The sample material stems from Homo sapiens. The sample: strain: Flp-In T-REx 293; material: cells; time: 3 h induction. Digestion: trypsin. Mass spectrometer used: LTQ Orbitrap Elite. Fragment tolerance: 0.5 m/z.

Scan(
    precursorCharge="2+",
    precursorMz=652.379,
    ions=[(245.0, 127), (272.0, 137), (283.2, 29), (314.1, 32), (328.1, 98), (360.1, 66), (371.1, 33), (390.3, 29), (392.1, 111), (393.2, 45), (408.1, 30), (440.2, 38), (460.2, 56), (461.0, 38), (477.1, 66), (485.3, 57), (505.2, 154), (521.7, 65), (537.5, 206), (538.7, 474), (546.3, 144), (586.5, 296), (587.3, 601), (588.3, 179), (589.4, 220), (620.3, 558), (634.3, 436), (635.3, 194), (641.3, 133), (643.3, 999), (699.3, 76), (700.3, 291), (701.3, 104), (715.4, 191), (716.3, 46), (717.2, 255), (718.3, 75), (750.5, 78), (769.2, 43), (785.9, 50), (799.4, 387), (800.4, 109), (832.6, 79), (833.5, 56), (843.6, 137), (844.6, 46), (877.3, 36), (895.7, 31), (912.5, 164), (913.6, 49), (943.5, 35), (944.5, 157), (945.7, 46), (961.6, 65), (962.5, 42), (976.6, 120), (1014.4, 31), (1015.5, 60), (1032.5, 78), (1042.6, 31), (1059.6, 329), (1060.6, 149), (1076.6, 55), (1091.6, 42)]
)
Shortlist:
1. VLM(ox)TQQPR(+6)PVL [0.99]
Modified residues: oxidation on M3 and a heavy SILAC label on R8
Monoisotopic mass: 1302.7425 Da
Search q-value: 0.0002
Organism: Homo sapiens
Residues whose order the peaks leave open: V1-L2, P7-R8, P9-L11
Ion assignments: {"643.3": "parent-H2O++", "587.3": "y5", "700.3": "b6-NH3", "717.2": "b6", "537.5": "b9++ or y9-H2O++", "715.4": "y6", "588.3": "y5 isotope", "944.5": "y8", "546.3": "y9++", "843.6": "y7", "976.6": "b8", "701.3": "b6-NH3 isotope", "328.1": "y3", "699.3": "b6-H2O", "718.3": "b6 isotope", "360.1": "b3", "945.7": "y8 isotope", "716.3": "y6 isotope", "844.6": "y7 isotope", "1091.6": "y9"}